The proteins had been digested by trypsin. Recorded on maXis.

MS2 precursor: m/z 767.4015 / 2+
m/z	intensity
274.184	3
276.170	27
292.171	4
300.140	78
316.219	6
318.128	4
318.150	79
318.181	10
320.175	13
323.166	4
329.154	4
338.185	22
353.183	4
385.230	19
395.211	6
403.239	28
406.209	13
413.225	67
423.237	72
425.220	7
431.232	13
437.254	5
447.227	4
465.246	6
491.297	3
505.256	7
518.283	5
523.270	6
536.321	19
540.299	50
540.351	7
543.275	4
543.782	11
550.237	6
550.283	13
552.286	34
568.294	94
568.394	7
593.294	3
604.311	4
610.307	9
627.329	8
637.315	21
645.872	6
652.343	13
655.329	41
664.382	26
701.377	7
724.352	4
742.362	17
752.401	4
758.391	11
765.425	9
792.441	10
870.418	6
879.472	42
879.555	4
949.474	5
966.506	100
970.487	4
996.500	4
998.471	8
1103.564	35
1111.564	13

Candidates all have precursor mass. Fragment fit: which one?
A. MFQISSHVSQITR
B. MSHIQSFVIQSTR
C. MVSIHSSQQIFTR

C, which is MVSIHSSQQIFTR.

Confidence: firm
Labelled peaks:
276.170  y2
423.237  y3
536.321  y4
664.382  y5
792.441  y6
879.472  y7
966.506  y8
1103.564  y9
552.286  y9^2
652.343  y11^2
318.150  b3
431.232  b4
568.294  b5
655.329  b6
742.362  b7
870.418  b8
998.471  b9
1111.564  b10
406.209  y3-NH3
949.474  y8-NH3
543.275  y9-H2O^2
300.140  b3-H2O
413.225  b4-H2O
550.283  b5-H2O
637.315  b6-H2O
724.352  b7-H2O
403.239  a4
540.299  a5
627.329  a6
970.487  a9
758.391  precursor-H2O^2
320.175  int. SIH-H2O
338.185  int. SIH
437.254  int. VSIH